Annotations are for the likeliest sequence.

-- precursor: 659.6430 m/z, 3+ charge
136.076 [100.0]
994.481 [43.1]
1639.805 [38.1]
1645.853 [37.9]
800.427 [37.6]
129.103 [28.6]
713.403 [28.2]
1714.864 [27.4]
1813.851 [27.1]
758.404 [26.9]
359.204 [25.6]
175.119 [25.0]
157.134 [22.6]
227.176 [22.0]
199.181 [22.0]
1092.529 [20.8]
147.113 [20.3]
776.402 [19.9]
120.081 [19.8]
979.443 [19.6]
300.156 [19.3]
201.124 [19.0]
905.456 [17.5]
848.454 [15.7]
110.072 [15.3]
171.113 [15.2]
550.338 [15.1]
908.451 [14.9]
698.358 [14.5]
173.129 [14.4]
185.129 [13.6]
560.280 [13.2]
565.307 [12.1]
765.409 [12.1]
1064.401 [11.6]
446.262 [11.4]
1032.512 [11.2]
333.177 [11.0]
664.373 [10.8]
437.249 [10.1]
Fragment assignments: 136.076 -> imm(Y) | 175.119 -> y1 | 437.249 -> y3 | 550.338 -> y4 | 713.403 -> y5 | 800.427 -> y6 | 1064.401 -> b8 | 1639.805 -> y13 | 1813.851 -> y14
Possible sequences: {"YC[Propionamide]EDRDPNLSYLVYR": "strong, 85%"}
Molecular formula: C87H129N23O28S | Monoisotopic mass: 1975.9098 Da | Explained intensity: 33% | Cleavages seen: 8 of 14 | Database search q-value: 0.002 | From protein: Clathrin heavy chain (Tb10.70.0830, Q38B01) | Location: 923-937 | Precursor neutral mass: 1975.907 Da | Order taken from the database: E3-N8, V13-Y14

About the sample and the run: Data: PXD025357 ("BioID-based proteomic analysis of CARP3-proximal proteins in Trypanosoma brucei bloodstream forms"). Material from Trypanosoma brucei was analysed. Digest: trypsin. Recorded on Q Exactive. Peaks come from MaxQuant's processed lists, in which most multiply charged fragments are given as 1+.